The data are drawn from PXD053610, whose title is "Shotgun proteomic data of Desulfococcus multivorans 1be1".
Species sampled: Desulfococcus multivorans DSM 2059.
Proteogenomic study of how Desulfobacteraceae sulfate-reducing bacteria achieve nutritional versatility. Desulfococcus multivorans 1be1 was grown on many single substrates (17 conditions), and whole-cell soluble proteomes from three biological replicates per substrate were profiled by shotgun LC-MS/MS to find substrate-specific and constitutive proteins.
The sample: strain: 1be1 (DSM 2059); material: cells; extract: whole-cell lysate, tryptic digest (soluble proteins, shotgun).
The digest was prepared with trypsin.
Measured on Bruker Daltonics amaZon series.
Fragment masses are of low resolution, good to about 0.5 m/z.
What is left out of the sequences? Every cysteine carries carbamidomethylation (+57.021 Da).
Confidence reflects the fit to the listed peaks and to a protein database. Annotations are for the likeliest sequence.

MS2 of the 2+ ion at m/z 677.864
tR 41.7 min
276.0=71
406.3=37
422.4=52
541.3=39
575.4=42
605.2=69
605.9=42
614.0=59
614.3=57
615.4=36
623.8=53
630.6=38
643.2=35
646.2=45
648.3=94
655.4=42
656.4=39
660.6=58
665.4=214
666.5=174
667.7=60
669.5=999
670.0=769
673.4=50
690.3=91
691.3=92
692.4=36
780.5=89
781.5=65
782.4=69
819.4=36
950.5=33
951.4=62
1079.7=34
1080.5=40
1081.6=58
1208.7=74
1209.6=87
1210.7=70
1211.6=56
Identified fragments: 422.4 is y3 | 575.4 is b5 | 648.3 is y5-NH3 | 665.4 is y5 | 673.4 is b6-NH3 | 690.3 is b6 | 780.5 is y6 | 819.4 is b7 | 950.5 is y8 | 1079.7 is y9 | 1080.5 is b9 | 1208.7 is b10
Sequences that fit: {"FKEAVDENFKK": "very strong"}
PTMs: none
Calculated monoisotopic mass: 1353.6929 Da
Explained intensity: 20%
Bond coverage: 8 of 10
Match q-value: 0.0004
Protein: Phasin (dsmv_3713, S7U7B6)
Observed mass: 1353.713 Da
Residues the ladder does not order: F1-K2, A4-V5